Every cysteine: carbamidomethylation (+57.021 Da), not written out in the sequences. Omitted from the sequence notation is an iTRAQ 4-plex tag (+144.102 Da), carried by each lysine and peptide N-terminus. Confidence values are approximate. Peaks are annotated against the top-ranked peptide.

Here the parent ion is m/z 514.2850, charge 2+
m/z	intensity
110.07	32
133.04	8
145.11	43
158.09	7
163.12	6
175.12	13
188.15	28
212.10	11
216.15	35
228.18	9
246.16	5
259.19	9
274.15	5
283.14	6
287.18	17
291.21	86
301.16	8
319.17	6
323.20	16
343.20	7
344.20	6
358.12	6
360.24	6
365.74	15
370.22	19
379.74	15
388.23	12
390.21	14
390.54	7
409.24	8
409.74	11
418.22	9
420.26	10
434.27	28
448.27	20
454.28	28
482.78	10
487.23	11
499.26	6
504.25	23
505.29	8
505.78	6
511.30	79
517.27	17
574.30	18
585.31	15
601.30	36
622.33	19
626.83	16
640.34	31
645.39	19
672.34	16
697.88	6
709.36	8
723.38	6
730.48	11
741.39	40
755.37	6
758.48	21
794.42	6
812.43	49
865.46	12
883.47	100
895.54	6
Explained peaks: 145.11 [tag ion], 188.15 [a1], 216.15 [b1], 259.19 [a2], 287.18 [b2], 291.21 [y1], 360.24 [a3], 370.22 [b3-H2O], 388.23 [b3], 454.28 [y2], 499.26 [b4-H2O], 505.29 [p-H2O^2], 511.30 [y3], 517.27 [b4], 574.30 [b5], 622.33 [y4-H2O], 640.34 [y4], 723.38 [y5-H2O], 741.39 [y5], 794.42 [y6-H2O], 812.43 [y6]
Peptide candidates: {"AATEGYK": "secure"}
Elemental formula: C40[13C]6H74N10[15N]2O14; Precursor error: -3.4 ppm; Explained intensity: 48%; Cleavages seen: 6 of 6; Observed mass: 1026.555 Da; Stretches of unproven order: none

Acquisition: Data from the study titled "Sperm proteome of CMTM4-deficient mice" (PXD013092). Taxonomy: Mus musculus. Sample details: material: sperm; itraq mix: Cmtm4 knockout and wild type. Proteins were proteolysed with trypsin. Analysis was carried out on Q Exactive.